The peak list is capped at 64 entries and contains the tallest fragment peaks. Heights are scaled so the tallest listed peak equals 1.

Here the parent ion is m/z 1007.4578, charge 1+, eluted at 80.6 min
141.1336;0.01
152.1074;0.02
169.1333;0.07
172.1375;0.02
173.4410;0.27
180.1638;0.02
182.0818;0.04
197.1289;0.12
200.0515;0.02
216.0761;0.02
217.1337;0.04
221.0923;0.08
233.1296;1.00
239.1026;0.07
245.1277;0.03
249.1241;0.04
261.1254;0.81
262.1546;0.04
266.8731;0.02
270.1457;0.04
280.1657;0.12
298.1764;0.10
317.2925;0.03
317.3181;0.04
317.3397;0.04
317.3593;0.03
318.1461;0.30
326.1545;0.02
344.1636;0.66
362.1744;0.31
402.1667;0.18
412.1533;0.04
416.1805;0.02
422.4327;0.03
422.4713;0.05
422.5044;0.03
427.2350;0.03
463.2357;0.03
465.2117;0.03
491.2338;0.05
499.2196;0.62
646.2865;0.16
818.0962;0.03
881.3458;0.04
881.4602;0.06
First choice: M[Oxidation]ITFPYGY
How sure: 99%
PTMs: oxidation on M1; Monoisotopic mass: 1006.4470 Da; Explained intensity: 68%; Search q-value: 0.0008
Peaks accounted for:
141.1336;0.01 (none)
152.1074;0.02 (none)
169.1333;0.07 (none)
172.1375;0.02 (none)
173.4410;0.27 (none)
180.1638;0.02 (none)
182.0818;0.04 (y(1))
197.1289;0.12 (b(2)-CH4SO)
200.0515;0.02 (none)
216.0761;0.02 (none)
217.1337;0.04 (internal FP-CO)
221.0923;0.08 (y(2)-H2O)
233.1296;1.00 (a(2))
239.1026;0.07 (y(2))
245.1277;0.03 (internal FP)
249.1241;0.04 (internal TF)
261.1254;0.81 (b(2))
262.1546;0.04 (none)
266.8731;0.02 (none)
270.1457;0.04 (none)
280.1657;0.12 (none)
298.1764;0.10 (b(3)-CH4SO)
317.2925;0.03 (none)
317.3181;0.04 (none)
317.3397;0.04 (none)
317.3593;0.03 (none)
318.1461;0.30 (internal PYG)
326.1545;0.02 (none)
344.1636;0.66 (none)
362.1744;0.31 (b(3))
402.1667;0.18 (y(3))
412.1533;0.04 (none)
416.1805;0.02 (none)
422.4327;0.03 (none)
422.4713;0.05 (none)
422.5044;0.03 (none)
427.2350;0.03 (none)
463.2357;0.03 (none)
465.2117;0.03 (internal FPYG)
491.2338;0.05 (b(4)-H2O)
499.2196;0.62 (y(4))
646.2865;0.16 (y(5))
818.0962;0.03 (none)
881.3458;0.04 (none)
881.4602;0.06 (none)

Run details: organism=Homo sapiens. Protease: none. Measurements were performed with Orbitrap Fusion as the instrument.